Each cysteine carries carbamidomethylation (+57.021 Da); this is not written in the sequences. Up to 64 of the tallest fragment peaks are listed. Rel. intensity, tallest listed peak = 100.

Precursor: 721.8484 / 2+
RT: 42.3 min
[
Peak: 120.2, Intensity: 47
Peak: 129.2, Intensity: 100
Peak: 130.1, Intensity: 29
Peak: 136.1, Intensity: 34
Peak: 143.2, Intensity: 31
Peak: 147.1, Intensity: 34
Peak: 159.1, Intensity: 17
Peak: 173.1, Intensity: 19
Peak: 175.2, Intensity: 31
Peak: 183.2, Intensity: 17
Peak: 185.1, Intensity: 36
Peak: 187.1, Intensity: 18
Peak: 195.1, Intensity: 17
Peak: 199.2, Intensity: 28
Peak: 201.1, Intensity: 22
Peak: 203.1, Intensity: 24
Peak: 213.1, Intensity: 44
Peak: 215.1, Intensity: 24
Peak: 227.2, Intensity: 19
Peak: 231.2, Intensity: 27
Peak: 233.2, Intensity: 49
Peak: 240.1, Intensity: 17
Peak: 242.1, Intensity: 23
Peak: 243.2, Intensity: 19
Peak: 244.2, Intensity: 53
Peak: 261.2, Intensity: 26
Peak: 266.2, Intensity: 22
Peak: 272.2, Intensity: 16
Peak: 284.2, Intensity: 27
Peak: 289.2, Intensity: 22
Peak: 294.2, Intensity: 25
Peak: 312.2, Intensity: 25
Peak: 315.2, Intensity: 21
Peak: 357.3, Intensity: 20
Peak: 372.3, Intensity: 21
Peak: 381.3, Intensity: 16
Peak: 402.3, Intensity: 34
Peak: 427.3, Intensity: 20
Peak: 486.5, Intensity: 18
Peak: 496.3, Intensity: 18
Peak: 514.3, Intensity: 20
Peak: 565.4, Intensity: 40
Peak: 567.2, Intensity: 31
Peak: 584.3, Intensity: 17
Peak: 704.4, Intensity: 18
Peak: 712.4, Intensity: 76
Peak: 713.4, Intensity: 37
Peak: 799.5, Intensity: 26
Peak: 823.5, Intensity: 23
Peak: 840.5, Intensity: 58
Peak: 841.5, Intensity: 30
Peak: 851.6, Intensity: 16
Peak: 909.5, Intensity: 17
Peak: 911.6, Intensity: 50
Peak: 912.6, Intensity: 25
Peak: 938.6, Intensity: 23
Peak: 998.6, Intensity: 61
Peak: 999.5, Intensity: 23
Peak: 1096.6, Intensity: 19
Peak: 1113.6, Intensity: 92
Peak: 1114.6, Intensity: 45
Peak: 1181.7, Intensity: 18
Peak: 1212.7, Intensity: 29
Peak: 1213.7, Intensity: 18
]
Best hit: ETVDSAQFYLNR (very strong, 99%)
Molecular formula: C63H95N17O22 | Calculated monoisotopic mass: 1441.6838 Da | Mass error: -1.0 ppm | Intensity explained: 48% | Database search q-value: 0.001 | Source protein: Adenylyl cyclase-associated protein (A0A913XY35) | Measured neutral mass: 1441.682 Da | Order taken from the database: E1-T2
Interpreted peaks: imm F (120.2), imm Y (136.1), y1 (175.2), a2 (203.1), b2-H2O (213.1), b2 (231.2), y2-NH3 (272.2), y2 (289.2), b3-H2O (312.2), y3 (402.3), b4-H2O (427.3), b5-H2O (514.3), y4 (565.4), y5 (712.4), y6-NH3 (823.5), y6 (840.5), y6 isotope (841.5), y7 (911.6), y7 isotope (912.6), y8 (998.6), y8 isotope (999.5), y9-NH3 (1096.6), y9 (1113.6), y9 isotope (1114.6), y10 (1212.7), y10 isotope (1213.7)

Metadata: Sampled organism(s): Exaiptasia diaphana. Cleaved with trypsin. Measured on Orbitrap Fusion Lumos (HCD). Expect fragment mass errors of up to 0.5 m/z.